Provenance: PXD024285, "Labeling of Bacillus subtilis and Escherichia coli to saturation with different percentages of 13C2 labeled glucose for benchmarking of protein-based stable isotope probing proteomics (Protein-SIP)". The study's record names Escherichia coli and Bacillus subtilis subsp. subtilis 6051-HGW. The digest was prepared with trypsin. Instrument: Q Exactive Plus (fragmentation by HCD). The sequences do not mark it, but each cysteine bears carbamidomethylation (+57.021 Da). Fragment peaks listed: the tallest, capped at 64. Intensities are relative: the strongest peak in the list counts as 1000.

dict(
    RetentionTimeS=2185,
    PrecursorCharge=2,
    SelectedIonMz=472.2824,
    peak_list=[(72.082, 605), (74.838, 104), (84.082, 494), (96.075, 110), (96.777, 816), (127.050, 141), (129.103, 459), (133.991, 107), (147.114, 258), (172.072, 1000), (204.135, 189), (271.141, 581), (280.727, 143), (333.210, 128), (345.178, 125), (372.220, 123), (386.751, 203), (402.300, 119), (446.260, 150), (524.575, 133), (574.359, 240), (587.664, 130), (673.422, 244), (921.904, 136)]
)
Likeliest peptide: GNVVKEIGK
Assignment confidence: secure
Alternative assignments: nothing close
Modified residues: none; Calculated mass: 942.5498 Da; Species: Bacillus subtilis; Observed mass: 942.550 Da; Order taken from the database: G1-N2, E6-I7
Peaks accounted for: immonium V = 72.082, immonium K-NH3 = 84.082, y_1-H2O = 129.103, y_1 = 147.114, b_2 = 172.072, y_2 = 204.135, b_3 = 271.141, y_7(2+) = 386.751, y_4 = 446.260, y_5 = 574.359, y_6 = 673.422